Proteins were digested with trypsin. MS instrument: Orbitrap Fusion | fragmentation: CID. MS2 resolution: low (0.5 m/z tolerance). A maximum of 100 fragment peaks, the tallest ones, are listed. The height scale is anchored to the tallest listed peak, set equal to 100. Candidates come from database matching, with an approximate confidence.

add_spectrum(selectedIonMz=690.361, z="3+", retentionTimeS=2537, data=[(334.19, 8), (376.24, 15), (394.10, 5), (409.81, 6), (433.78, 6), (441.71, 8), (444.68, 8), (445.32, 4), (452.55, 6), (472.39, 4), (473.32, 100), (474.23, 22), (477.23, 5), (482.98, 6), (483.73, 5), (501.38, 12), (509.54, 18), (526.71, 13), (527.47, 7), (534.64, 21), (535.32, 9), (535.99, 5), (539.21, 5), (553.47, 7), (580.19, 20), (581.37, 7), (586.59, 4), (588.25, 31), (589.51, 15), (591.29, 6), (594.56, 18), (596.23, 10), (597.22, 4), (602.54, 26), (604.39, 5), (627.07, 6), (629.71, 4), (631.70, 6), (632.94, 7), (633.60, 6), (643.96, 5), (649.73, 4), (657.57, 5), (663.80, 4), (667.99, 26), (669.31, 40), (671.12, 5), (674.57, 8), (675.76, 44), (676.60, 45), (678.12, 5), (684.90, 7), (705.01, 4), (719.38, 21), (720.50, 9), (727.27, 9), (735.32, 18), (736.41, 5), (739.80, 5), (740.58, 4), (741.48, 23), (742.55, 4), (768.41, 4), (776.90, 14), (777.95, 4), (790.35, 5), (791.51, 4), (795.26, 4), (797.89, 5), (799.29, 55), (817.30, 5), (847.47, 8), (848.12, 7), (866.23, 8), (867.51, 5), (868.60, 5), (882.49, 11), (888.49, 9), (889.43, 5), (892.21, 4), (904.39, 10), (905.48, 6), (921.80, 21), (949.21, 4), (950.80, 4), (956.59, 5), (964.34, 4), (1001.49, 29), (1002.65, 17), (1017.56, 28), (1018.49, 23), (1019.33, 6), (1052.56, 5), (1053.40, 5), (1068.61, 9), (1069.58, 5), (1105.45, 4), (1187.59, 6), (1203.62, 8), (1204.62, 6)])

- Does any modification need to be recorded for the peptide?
  Yes. Present: a TMT 6/10/11-plex tag on the N-terminus, oxidation on M9, oxidation on M10 and a TMT 6/10/11-plex tag on K13.

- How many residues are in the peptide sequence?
  It has 13 residues.

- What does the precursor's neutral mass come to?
  Neutral mass = 3 × (m/z − 1.00728) = 2068.061 Da.

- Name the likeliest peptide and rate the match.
  (tmt)-MNTLQAIWM(ox)M(ox)DPK(tmt)
Probability: 0.90
Lower-ranked matches: (tmt)-M(ox)NTLQAIWM(ox)MDPK(tmt), 0.10
Localization is not certain.

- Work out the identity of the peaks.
  y(1) = 376.24 | b(6)^2 = 444.68 | y(2) = 473.32 | y(2) iso1 = 474.23 | b(7)^2 = 501.38 | y(6)^2 = 534.64 | y(3) = 588.25 | y(7)^2 = 591.29 | b(8)^2 = 594.56 | b(9)^2 = 667.99 | y(4) = 735.32 | y(4) iso1 = 736.41 | b(10)^2 = 741.48 | y(11)^2 = 797.89 | b(11)^2 = 799.29 | b(5) = 817.30 | y(5) = 882.49 | b(6) = 888.49 | b(6) iso1 = 889.43 | b(7) = 1001.49 | b(7) iso1 = 1002.65 | b(8) = 1187.59